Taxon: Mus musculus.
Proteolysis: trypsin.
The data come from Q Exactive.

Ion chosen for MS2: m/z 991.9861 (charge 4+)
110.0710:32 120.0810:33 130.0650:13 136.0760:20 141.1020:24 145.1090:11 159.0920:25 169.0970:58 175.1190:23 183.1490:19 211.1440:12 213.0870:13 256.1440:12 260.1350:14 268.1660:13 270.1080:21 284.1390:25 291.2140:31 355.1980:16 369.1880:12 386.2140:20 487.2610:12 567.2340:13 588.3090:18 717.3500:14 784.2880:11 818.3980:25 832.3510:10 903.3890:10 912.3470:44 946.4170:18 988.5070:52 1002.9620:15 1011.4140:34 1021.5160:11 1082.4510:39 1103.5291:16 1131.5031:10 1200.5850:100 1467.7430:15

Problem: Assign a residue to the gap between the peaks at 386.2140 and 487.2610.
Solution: The step is 101.0470; threonine (T) has residue mass 101.0477 and matches it.

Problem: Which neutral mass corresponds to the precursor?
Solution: From (m/z − 1.00728) × 4 we get 3963.915 Da.

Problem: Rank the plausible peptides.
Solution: [+144.1021]-DFC[+57.0215]GC[+57.0215]QVAWSSAQLHLPWPLPAVPDGLTETTPNR [very high]

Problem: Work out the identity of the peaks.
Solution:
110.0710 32 immonium H
120.0810 33 immonium F
130.0650 13 ?
136.0760 20 ?
141.1020 24 internal-PA-CO
145.1090 11 intact tag
159.0920 25 immonium W
169.0970 58 internal-PA
175.1190 23 y1
183.1490 19 internal-LP-CO
211.1440 12 internal-LP
213.0870 13 internal-PD
256.1440 12 internal-PW-CO
260.1350 14 b1
268.1660 13 internal-PAV
270.1080 21 internal-PDG
284.1390 25 internal-PW
291.2140 31 ?
355.1980 16 ?
369.1880 12 y3-NH3
386.2140 20 y3
487.2610 12 y4
567.2340 13 b3
588.3090 18 y5
717.3500 14 y6
784.2880 11 b5
818.3980 25 y7
832.3510 10 ?
903.3890 10 ?
912.3470 44 b6
946.4170 18 b15++
988.5070 52 y9
1002.9620 15 b16++
1011.4140 34 b7
1021.5160 11 ?
1082.4510 39 b8
1103.5291 16 y10
1131.5031 10 ?
1200.5850 100 y11
1467.7430 15 y14

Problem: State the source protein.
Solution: Alpha-N-acetylglucosaminidase (Naglu, O88325), residues 93 to 126.

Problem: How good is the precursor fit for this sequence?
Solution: The calculated m/z is 991.9862, so the error is -0.1 ppm.

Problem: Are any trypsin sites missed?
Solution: Missed sites: 0.